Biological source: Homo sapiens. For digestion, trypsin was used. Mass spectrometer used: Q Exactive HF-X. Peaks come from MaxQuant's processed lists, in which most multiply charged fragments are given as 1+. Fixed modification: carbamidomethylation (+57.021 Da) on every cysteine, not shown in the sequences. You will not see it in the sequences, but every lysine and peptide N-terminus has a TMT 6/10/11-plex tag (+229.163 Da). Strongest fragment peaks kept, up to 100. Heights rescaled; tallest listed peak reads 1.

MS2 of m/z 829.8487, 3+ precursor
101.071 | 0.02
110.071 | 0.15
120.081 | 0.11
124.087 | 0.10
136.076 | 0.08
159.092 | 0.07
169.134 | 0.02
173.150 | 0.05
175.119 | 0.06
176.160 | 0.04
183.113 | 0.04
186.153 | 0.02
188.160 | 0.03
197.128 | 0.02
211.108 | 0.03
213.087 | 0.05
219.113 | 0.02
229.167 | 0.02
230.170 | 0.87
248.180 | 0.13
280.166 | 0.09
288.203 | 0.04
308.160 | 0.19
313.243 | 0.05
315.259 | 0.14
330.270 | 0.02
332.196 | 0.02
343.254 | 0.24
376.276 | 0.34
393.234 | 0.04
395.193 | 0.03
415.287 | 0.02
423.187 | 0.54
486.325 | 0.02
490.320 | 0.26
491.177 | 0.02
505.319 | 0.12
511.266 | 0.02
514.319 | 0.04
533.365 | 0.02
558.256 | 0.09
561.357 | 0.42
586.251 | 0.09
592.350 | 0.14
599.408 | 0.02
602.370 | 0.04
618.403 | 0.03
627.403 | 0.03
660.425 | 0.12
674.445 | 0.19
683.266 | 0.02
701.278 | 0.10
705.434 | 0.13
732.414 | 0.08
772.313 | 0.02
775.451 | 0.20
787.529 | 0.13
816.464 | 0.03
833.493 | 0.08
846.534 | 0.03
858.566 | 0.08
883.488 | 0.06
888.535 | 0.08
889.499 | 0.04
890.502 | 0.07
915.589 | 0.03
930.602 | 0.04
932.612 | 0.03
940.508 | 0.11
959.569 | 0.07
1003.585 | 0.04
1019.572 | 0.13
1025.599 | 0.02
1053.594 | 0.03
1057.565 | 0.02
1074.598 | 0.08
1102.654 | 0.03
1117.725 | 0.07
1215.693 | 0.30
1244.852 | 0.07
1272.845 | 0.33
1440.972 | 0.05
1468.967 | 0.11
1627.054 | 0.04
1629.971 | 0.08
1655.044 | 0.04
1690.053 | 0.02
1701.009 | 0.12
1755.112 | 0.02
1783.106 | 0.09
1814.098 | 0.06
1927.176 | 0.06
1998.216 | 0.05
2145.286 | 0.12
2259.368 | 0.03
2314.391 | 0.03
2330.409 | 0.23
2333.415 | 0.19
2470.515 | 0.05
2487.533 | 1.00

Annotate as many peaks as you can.
y1 +K at 376.276, y2 +E at 505.319, y3 +S at 592.350, y4 +L at 705.434, y5 +Q at 833.493, y6 +W at 1019.572, y8 +PV at 1215.693, y10 +GK at 1629.971, y11 +A at 1701.009, y12 +L at 1814.098, y13 +L at 1927.176, y14 +A at 1998.216, y15 +F at 2145.286, b1 +I at 343.254, b2 +F at 490.320, b3 +A at 561.357, b4 +L at 674.445, b5 +L at 787.529, b6 +A at 858.566, b7 +G at 915.589, b8 +K at 1272.845, b10 +PV at 1468.967, b11 +W at 1655.044, b12 +Q at 1783.106, y5-NH3 at 816.464, a1 at 315.259, a3 at 533.365, a8 at 1244.852, a10 at 1440.972, a11 at 1627.054, a12 at 1755.112, precursor at 2487.533, int(FAL) at 332.196, int(AGK) at 486.325, int(PVWQ) at 511.266, int(LAGK) at 599.408, Imm-Q at 101.071, Imm-F at 120.081, Imm-W at 159.092, tag ion at 230.170

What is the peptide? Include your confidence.
1. IFALLAGKPVWQLSEK (prob. 99%)